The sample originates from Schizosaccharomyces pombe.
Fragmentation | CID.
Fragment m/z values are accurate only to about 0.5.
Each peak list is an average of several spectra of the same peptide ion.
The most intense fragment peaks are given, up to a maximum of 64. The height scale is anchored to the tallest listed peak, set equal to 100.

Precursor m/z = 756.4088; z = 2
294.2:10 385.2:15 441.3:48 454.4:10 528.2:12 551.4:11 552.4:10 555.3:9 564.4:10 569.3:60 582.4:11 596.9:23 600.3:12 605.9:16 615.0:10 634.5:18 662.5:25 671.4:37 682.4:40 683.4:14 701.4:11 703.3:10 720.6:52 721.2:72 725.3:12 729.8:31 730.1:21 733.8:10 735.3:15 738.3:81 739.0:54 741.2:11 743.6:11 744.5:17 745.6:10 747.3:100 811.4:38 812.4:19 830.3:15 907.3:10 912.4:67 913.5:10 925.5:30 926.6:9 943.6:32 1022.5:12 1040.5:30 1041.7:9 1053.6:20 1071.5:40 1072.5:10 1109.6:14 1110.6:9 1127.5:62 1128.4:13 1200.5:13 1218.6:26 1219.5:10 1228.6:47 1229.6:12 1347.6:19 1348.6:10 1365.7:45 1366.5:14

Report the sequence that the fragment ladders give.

The precursor has m/z 756.4088 and charge 2+, which gives a neutral mass of 1510.803 Da.

y fragments, read from the C-terminus, starting with one water and one proton (19.018):
y2 294.2: +275.2 = a gap (could be F + K/Q, or K/Q + M(+15.99), in either order)
y3 441.3: +147.1 = F
y4 569.3: +128.0 = K/Q
y5 682.4: +113.1 = L/I
y6 811.4: +129.0 = E
y7 912.4: +101.0 = T
y8 1040.5: +128.1 = K/Q
y9 1127.5: +87.0 = S
y10 1228.6: +101.1 = T
Taking the last y ion from MH+ leaves 283.2 = a gap (could be P + W, in either order)

b series, N-terminal end first, starting from the mass of a proton (1.007):
b? 385.2: +384.2 = a stretch of undetermined residues
b? 600.3: +215.1 = a gap (could be K/Q + S, or N + T, in either order)
b? 701.4: +101.1 = T
b? 830.3: +128.9 = E
b? 943.6: +113.3 = L/I
b? 1071.5: +127.9 = K/Q
b? 1218.6: +147.1 = F
b? 1365.7: +147.1 = F
Beyond the last b ion, up to the whole peptide (MH+, less water): 128.1 = K/Q

Combined: <283.2>TS(K/Q)TEL(K/Q)FF(K/Q). These steps give only the mass of each gap. Mass does not tell L from I, so L stands for either.

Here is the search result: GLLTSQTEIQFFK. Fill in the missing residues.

283.2 = GLL (calculated 283.190)
The peptide's calculated mass is 1510.803 Da.

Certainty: 99%
Labelled peaks:
ion	m/z
p-H2O^2	747.3
y7	912.4
y9	1127.5
y4	569.3
y3	441.3
y10	1228.6
b12	1365.7
y5	682.4
b10	1071.5
y6	811.4
y11^2	671.4
b9	943.6
b9-H2O	925.5
y8	1040.5
b11	1218.6
b10-H2O	1053.6
b12-H2O	1347.6
b4	385.2
b8	830.3
b12 isotope	1366.5
y5 isotope	683.4
y9 isotope	1128.4
y10 isotope	1229.6
y8-H2O	1022.5
b6	600.3
b7	701.4
y2	294.2
y10^2	615.0
y7 isotope	913.5
b10 isotope	1072.5
b11 isotope	1219.5
y9^2	564.4
b12-H2O isotope	1348.6
b9-H2O isotope	926.6
y8 isotope	1041.7